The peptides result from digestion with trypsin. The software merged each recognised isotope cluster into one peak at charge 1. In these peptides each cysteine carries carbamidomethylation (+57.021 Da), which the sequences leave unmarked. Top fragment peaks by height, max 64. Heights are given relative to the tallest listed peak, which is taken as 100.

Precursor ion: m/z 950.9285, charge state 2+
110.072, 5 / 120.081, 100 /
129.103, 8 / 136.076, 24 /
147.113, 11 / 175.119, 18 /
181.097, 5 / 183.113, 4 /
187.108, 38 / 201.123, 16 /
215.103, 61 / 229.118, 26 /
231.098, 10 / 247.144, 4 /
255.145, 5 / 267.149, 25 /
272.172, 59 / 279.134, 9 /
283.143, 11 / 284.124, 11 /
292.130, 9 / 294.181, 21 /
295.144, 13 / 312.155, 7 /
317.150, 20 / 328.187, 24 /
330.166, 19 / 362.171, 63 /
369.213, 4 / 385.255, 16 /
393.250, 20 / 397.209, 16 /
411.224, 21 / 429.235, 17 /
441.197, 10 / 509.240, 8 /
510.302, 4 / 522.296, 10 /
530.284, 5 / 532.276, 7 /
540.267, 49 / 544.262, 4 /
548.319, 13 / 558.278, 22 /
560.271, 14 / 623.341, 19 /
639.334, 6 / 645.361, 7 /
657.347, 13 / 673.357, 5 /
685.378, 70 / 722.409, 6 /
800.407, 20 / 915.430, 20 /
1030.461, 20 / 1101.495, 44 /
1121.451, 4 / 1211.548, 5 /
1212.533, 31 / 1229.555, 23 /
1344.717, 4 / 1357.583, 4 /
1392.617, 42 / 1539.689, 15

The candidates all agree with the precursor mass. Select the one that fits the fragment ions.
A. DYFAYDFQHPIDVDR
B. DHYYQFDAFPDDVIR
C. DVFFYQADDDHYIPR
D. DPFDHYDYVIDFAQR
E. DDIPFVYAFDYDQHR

Choice C (DVFFYQADDDHYIPR). Matched fragment ions of the b and y series: 1 for A, 1 for B, 15 for C, 1 for D and 2 for E.

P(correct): 0.99
Explained peaks: imm H at 110.072, imm F at 120.081, imm Y at 136.076, y1+ at 175.119, a2+ at 187.108, b2+ at 215.103, int. VF at 247.144, y2-NH3+ at 255.145, int. FF-CO at 267.149, y2+ at 272.172, int. YQ at 292.130, int. FF at 295.144, b3+ at 362.171, y3+ at 385.255, b4+ at 509.240, y4+ at 548.319, y5+ at 685.378, y6+ at 800.407, y7+ at 915.430, y8+ at 1030.461, y9+ at 1101.495, y10-H2O+ at 1211.548, y10-NH3+ at 1212.533, y10+ at 1229.555, y11+ at 1392.617, y12+ at 1539.689